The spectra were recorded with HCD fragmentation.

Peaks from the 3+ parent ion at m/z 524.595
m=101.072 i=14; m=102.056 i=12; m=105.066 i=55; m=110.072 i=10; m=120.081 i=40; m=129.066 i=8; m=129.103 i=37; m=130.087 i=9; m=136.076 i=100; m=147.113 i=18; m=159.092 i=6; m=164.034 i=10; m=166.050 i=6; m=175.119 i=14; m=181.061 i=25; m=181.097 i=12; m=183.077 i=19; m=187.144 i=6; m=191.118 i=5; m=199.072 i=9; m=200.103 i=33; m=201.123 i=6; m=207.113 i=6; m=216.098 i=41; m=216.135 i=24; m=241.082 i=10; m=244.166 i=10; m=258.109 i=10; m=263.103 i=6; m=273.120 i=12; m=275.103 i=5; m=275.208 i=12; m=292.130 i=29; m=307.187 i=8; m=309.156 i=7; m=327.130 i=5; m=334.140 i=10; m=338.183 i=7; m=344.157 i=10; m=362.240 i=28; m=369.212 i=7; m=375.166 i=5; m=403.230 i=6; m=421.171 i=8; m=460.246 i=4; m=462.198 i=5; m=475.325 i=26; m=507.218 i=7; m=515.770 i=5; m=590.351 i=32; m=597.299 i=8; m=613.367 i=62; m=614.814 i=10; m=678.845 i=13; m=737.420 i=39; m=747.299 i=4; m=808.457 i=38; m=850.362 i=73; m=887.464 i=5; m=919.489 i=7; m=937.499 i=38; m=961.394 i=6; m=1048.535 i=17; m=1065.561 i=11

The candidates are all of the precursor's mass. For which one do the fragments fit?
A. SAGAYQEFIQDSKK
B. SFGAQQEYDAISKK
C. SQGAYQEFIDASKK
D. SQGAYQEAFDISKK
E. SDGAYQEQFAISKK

SQGAYQEAFDISKK, labeled D. Matched fragment ions of the b and y series: 5 for A, 5 for B, 12 for C, 16 for D and 4 for E.

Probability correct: 99%
Assigned peaks:
* 147.113 = y1
* 275.208 = y2
* 362.240 = y3
* 475.325 = y4
* 590.351 = y5
* 737.420 = y6
* 369.212 = y6^2+
* 808.457 = y7
* 937.499 = y8
* 1065.561 = y9
* 614.814 = y10^2+
* 678.845 = y12^2+
* 216.098 = b2
* 273.120 = b3
* 344.157 = b4
* 507.218 = b5
* 129.103 = y1-H2O
* 130.087 = y1-NH3
* 919.489 = y8-H2O
* 460.246 = y8-H2O^2+
* 1048.535 = y9-NH3
* 199.072 = b2-NH3
* 327.130 = b4-NH3
* 747.299 = b7-NH3
* 129.066 = internal GA
* 201.123 = internal IS
* 216.135 = internal SK
* 258.109 = internal QE
* 263.103 = internal FD
* 292.130 = internal YQ
* 334.140 = internal AFD
* 421.171 = internal YQE
* 101.072 = imm Q
* 102.056 = imm E
* 120.081 = imm F
* 136.076 = imm Y